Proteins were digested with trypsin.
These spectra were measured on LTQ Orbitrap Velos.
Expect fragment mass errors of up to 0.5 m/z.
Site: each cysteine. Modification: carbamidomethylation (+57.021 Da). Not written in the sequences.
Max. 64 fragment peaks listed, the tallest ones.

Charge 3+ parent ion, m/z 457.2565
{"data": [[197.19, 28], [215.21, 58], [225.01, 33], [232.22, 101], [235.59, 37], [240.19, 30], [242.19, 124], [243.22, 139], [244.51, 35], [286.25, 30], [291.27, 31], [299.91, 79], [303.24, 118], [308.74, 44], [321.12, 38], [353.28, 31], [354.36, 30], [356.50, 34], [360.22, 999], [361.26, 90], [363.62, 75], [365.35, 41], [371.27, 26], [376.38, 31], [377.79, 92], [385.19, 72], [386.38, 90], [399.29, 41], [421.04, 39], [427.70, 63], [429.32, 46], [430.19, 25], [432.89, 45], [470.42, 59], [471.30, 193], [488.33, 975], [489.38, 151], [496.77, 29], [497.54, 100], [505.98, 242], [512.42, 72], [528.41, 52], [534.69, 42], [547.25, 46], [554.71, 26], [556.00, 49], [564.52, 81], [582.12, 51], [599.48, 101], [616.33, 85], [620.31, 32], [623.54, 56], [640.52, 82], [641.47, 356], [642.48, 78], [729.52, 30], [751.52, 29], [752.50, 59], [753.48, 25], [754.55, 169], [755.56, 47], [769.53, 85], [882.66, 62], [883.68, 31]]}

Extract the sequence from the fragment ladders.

The precursor at m/z 457.2565, charge 3+, has a neutral mass of 1368.748 Da.

y series, C-terminal end first, starting from the mass of water plus a proton (19.018):
y2 232.22: +213.20 = maybe G + R, or N + V; order not shown
y3 303.24: +71.02 = A
y4 360.22: +56.98 = G
y5 488.33: +128.11 = K/Q
y6 616.33: +128.00 = K/Q
y7 729.52: +113.19 = L/I
Beyond the last y ion, up to the whole peptide (MH+): 640.23 = an open gap

b series read N-terminus first; origin at a proton (1.007):
b2 243.22: +242.21 = maybe E + L/I, or K/Q + N; order not shown
b3 399.29: +156.07 = R
b4 512.42: +113.13 = L/I
b5 641.47: +129.05 = E
b6 754.55: +113.08 = L/I
b7 882.66: +128.11 = K/Q

Reading, N- to C-terminus: <gap 242.21>RLEL(K/Q)(K/Q)GA<gap 213.20> (unresolved stretches are given as masses). Mass does not tell L from I, so L stands for either.

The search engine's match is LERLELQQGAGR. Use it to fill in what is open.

242.21 = LE (calculated 242.127)
213.20 = GR (calculated 213.123)
Whole peptide: calculated 1368.747 Da, measured 1368.748.

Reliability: 99%
Peak annotations:
m/z 360.22: y4
m/z 488.33: y5
m/z 641.47: b5
m/z 505.98: b8²⁺
m/z 471.30: y5-NH3
m/z 754.55: b6
m/z 489.38: y5 iso1
m/z 243.22: b2
m/z 303.24: y3
m/z 232.22: y2
m/z 377.79: b6²⁺
m/z 361.26: y4 iso1
m/z 616.33: y6
m/z 564.52: y10²⁺
m/z 642.48: b5 iso1
m/z 512.42: b4
m/z 882.66: b7
m/z 755.56: b6 iso1
m/z 308.74: y6²⁺
m/z 365.35: y7²⁺
m/z 399.29: b3
m/z 883.68: b7 iso1
m/z 729.52: y7
m/z 286.25: y3-NH3
m/z 371.27: a3